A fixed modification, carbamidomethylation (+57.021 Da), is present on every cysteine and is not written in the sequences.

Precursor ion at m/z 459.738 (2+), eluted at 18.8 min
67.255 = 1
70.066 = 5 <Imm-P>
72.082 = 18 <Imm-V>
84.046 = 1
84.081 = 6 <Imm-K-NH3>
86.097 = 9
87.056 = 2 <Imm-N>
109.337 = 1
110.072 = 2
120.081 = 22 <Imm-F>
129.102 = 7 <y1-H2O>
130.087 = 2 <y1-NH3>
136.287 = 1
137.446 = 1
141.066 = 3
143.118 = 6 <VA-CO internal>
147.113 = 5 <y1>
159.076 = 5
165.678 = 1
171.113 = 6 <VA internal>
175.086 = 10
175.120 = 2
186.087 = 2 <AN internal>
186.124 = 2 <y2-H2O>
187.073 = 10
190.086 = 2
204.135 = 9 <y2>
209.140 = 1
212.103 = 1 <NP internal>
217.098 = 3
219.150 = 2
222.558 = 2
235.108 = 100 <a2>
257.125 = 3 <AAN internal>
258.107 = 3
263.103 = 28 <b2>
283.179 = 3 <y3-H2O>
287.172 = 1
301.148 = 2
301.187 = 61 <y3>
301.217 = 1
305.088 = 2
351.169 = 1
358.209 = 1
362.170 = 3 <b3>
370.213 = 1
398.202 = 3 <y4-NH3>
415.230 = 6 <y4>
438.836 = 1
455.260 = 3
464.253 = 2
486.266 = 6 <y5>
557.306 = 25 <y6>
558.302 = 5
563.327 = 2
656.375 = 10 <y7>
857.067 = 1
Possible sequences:
1. DFVAANPGK [0.99]
Modified residues: none; Chemical formula: C41H63N11O13; Monoisotopic mass: 917.4607 Da; Explained intensity: 80%; Protein match: Malate dehydrogenase (SMACR_08400, A0A8S8ZBS2); Residues: 327-335; Precursor neutral mass: 917.461 Da
Probably co-isolated: GEAVVLM(ox)GK (2+), giving 187.073 b2, 258.107 b3, 351.169 y3, 464.253 y4, 563.327 y5

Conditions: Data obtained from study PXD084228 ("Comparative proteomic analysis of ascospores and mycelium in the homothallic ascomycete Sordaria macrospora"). This sample is of Sordaria macrospora origin. Sample details: genotype: wild type; medium: SWG medium. The protease used was trypsin. Spectra were recorded on Q Exactive HF using HCD fragmentation.